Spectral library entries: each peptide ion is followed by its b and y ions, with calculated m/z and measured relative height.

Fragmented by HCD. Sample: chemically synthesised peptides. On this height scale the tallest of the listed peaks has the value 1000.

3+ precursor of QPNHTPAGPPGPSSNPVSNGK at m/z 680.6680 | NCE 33
* 147.113 <416> y1
* 204.134 <259> y2
* 226.119 <187> b2
* 239.114 <112> b4^2
* 318.177 <309> y3
* 405.209 <347> y4
* 450.720 <220> b9^2
* 493.749 <378> y10^2
* 570.786 <368> y12^2
* 578.268 <241> b5
* 601.330 <772> y6
* 619.312 <1000> y13^2
* 675.321 <409> b6
* 803.379 <596> b8
* 956.469 <213> y20^2
* 986.490 <500> y10
* 1043.512 <427> y11
* 1054.506 <362> b11
* 1140.564 <958> y12

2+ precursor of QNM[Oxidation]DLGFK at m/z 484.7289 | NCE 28
* 147.113 <500> y1
* 243.109 <56> b2
* 294.181 <240> y2
* 351.203 <1000> y3
* 363.678 <93> y6^2
* 390.144 <17> b3
* 420.700 <70> y7^2
* 464.287 <591> y4
* 505.171 <34> b4
* 579.314 <370> y5
* 618.255 <4> b5
* 675.277 <16> b6
* 726.349 <222> y6
* 822.345 <21> b7
* 840.392 <144> y7

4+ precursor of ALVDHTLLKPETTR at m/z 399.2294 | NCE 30
* 175.119 <72> y1
* 185.128 <136> b2
* 268.645 <3> b5^2
* 276.167 <19> y2
* 302.158 <799> y5^2
* 366.206 <111> y6^2
* 377.214 <218> y3
* 399.231 <367> y10^3
* 422.748 <29> y7^2
* 437.574 <201> y11^3
* 470.596 <319> y12^3
* 479.290 <57> y8^2
* 506.257 <212> y4
* 508.291 <81> y13^3
* 529.814 <225> y9^2
* 598.343 <113> y10^2
* 603.310 <1000> y5
* 655.857 <165> y11^2
* 705.391 <37> y12^2
* 731.405 <84> y6
* 844.489 <68> y7
* 957.573 <34> y8
* 1058.620 <29> y9

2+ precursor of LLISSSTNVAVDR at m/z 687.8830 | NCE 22
* 175.119 <31> y1
* 227.175 <706> b2
* 290.146 <106> y2
* 340.259 <234> b3
* 389.214 <76> y3
* 427.292 <119> b4
* 460.251 <176> y4
* 474.741 <7> y9^2
* 514.324 <37> b5
* 518.257 <26> y10^2
* 559.320 <57> y5
* 574.799 <658> y11^2
* 601.356 <23> b6
* 631.341 <68> y12^2
* 673.363 <107> y6
* 774.410 <149> y7
* 816.446 <11> b8
* 861.442 <272> y8
* 915.515 <83> b9
* 948.474 <396> y9
* 986.552 <28> b10
* 1035.506 <1000> y10
* 1085.620 <32> b11
* 1148.591 <543> y11
* 1200.647 <8> b12
* 1261.675 <9> y12

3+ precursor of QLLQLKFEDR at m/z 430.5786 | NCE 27
* 175.119 <210> y1
* 242.150 <271> b2
* 283.632 <66> y4^2
* 290.146 <247> y2
* 347.680 <235> y5^2
* 355.234 <122> b3
* 404.222 <344> y6^2
* 419.188 <282> y3
* 468.251 <319> y7^2
* 483.293 <9> b4
* 524.793 <789> y8^2
* 558.308 <20> b9^2
* 566.257 <1000> y4
* 581.335 <121> y9^2
* 596.377 <9> b5
* 694.352 <264> y5
* 807.436 <174> y6
* 935.495 <24> y7

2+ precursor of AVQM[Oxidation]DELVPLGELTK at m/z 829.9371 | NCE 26
* 147.113 <13> y1
* 171.113 <55> b2
* 248.160 <32> y2
* 299.171 <104> b3
* 361.245 <47> y3
* 446.207 <50> b4
* 490.287 <14> y4
* 547.309 <63> y5
* 561.234 <35> b5
* 660.393 <14> y6
* 680.855 <10> y12^2
* 690.276 <55> b6
* 744.884 <181> y13^2
* 757.445 <1000> y7
* 794.419 <11> y14^2
* 803.360 <128> b7
* 856.514 <181> y8
* 902.429 <129> b8
* 969.598 <95> y9
* 999.482 <3> b9
* 1098.641 <57> y10
* 1112.566 <6> b10
* 1169.587 <1> b11
* 1213.667 <92> y11
* 1298.630 <3> b12
* 1360.703 <83> y12
* 1411.714 <2> b13
* 1488.761 <9> y13
* 1512.761 <2> b14

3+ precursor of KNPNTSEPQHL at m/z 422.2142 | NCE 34
* 132.102 <46> y1
* 227.624 <22> b4^2
* 243.145 <130> b2
* 247.640 <315> y4^2
* 269.161 <1000> y2
* 340.198 <39> b3
* 397.219 <67> y3
* 454.241 <168> b4
* 494.272 <532> y4
* 555.289 <112> b5
* 623.315 <34> y5
* 642.321 <34> b6
* 710.347 <29> y6

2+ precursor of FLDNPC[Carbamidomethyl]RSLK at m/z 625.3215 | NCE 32
* 147.113 <794> y1
* 260.197 <124> y2
* 261.160 <408> b2
* 376.187 <218> b3
* 380.710 <125> y6^2
* 437.732 <272> y7^2
* 490.230 <82> b4
* 495.245 <230> y8^2
* 551.787 <341> y9^2
* 760.413 <1000> y6
* 874.456 <464> y7
* 989.483 <792> y8
* 1103.530 <203> b9

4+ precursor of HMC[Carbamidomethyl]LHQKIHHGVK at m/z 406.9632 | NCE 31
* 147.113 <775> y1
* 193.112 <448> y5^3
* 220.634 <1000> y4^2
* 269.107 <626> b2
* 289.164 <210> y5^2
* 303.203 <523> y3
* 340.144 <316> b5^2
* 361.877 <203> y9^3
* 395.864 <176> b9^3
* 404.173 <176> b6^2
* 429.137 <317> b3
* 440.262 <523> y4
* 441.550 <417> b10^3
* 460.557 <696> b11^3
* 468.221 <291> b7^2
* 493.580 <354> b12^3
* 524.763 <318> b8^2
* 542.221 <385> b4
* 542.312 <287> y9^2
* 577.320 <299> y5
* 593.292 <266> b9^2
* 678.870 <249> y11^2
* 679.280 <259> b5

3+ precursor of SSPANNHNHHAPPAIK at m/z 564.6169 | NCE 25
* 147.113 <59> y1
* 175.071 <225> b2
* 260.197 <10> y2
* 272.124 <6> b3
* 343.161 <12> b4
* 367.221 <85> y7^2
* 428.287 <3> y4
* 435.751 <24> y8^2
* 480.208 <14> b9^2
* 492.772 <27> y9^2
* 525.340 <109> y5
* 548.737 <31> b10^2
* 561.302 <42> y10^2
* 571.247 <5> b6
* 584.256 <56> b11^2
* 596.377 <71> y6
* 618.323 <52> y11^2
* 632.782 <5> b12^2
* 675.345 <142> y12^2
* 708.306 <11> b7
* 710.863 <146> y13^2
* 716.827 <73> b14^2
* 733.436 <27> y7
* 759.390 <1000> y14^2
* 773.369 <121> b15^2
* 802.906 <6> y15^2
* 959.408 <20> b9
* 1167.504 <13> b11

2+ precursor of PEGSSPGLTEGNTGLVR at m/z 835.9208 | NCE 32
* 175.119 <170> y1
* 227.103 <370> b2
* 284.124 <300> b3
* 371.156 <126> b4
* 444.293 <28> y4
* 458.188 <165> b5
* 545.341 <34> y5
* 607.330 <242> y12^2
* 650.846 <72> y13^2
* 716.405 <203> y7
* 725.346 <52> b8
* 826.394 <33> b9
* 845.448 <155> y8
* 946.495 <363> y9
* 1059.579 <63> y10
* 1116.601 <162> y11
* 1213.654 <1000> y12
* 1300.686 <179> y13
* 1387.718 <58> y14
* 1444.739 <219> y15